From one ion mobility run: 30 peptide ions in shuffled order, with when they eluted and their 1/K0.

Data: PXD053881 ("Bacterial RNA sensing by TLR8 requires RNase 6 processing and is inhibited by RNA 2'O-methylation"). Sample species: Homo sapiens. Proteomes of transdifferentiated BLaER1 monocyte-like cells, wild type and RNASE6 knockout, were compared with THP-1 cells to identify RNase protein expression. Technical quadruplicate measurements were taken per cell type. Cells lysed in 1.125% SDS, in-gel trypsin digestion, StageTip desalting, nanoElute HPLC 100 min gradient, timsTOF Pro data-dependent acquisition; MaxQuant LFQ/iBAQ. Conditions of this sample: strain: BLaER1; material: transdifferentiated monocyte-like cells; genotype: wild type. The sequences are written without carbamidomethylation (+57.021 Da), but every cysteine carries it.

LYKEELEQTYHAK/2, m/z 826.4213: 20.9 min, 1/K0 1.096
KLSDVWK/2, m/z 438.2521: 20.6 min, 1/K0 0.771
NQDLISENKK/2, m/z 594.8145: 7.9 min, 1/K0 0.902
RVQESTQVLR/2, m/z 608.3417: 9.2 min, 1/K0 0.924
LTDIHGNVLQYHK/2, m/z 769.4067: 26.8 min, 1/K0 1.028
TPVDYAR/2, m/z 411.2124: 10.9 min, 1/K0 0.776
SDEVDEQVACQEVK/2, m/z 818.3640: 27.1 min, 1/K0 1.011
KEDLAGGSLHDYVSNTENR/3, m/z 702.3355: 33.4 min, 1/K0 0.886
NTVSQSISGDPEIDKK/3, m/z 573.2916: 22.4 min, 1/K0 0.855
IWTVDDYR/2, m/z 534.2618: 45.8 min, 1/K0 0.880
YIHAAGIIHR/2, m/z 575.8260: 15.3 min, 1/K0 0.931
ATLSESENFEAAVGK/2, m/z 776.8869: 46.8 min, 1/K0 1.017
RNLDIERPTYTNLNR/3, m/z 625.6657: 33.3 min, 1/K0 0.883
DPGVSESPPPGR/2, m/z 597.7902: 13.5 min, 1/K0 0.870
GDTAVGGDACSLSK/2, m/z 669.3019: 16.6 min, 1/K0 0.938
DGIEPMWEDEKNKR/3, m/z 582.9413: 30.8 min, 1/K0 0.816
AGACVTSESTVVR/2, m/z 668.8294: 19.1 min, 1/K0 0.950
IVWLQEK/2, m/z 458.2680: 42.6 min, 1/K0 0.789
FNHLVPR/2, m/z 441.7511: 12.5 min, 1/K0 0.796
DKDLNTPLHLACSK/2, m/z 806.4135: 30.9 min, 1/K0 1.038
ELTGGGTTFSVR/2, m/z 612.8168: 36.1 min, 1/K0 0.925
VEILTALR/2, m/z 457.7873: 54.1 min, 1/K0 0.819
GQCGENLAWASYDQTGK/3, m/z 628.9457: 48.3 min, 1/K0 0.885
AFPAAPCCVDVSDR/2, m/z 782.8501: 48.1 min, 1/K0 1.002
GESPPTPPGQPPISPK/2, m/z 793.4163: 35.8 min, 1/K0 1.029
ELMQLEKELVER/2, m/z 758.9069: 42.2 min, 1/K0 1.028
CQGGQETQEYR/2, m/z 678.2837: 7.1 min, 1/K0 0.926
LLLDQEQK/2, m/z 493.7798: 24.0 min, 1/K0 0.845
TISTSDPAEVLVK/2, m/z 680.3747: 51.1 min, 1/K0 0.968
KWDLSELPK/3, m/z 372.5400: 50.0 min, 1/K0 0.692